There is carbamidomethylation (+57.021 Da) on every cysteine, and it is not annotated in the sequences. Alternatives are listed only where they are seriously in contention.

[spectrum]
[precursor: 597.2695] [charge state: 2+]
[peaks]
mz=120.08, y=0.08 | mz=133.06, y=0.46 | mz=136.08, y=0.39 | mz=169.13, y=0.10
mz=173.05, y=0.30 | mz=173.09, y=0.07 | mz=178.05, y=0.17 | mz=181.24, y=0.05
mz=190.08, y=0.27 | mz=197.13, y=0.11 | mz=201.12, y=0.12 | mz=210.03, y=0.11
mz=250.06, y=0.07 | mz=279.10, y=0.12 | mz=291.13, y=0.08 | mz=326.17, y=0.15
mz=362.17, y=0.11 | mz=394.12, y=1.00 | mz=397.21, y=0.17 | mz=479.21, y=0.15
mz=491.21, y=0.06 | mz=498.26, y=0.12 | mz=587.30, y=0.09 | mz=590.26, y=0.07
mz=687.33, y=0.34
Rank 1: YDDIPVEATGN (confidence 0.99)
Molecular formula: C51H76N12O21; Theoretical neutral mass: 1192.5248 Da; Cleavages seen: 8 of 10; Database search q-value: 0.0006
Matched peaks: 133.06 [y1]; 136.08 [immonium Y]; 169.13 [int. PV-28]; 173.05 [y2-17]; 173.09 [int. AT]; 190.08 [y2]; 197.13 [int. PV]; 279.10 [b2]; 291.13 [y3]; 326.17 [int. DIP]; 362.17 [y4]; 394.12 [b3]; 397.21 [int. PVEA]; 491.21 [y5]; 498.26 [int. PVEAT]; 687.33 [y7]

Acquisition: Organism of origin: Homo sapiens. The proteins were cleaved with trypsin. Spectra from LTQ Orbitrap Elite. Fragments with a clear isotope pattern were recalculated as singly charged ions.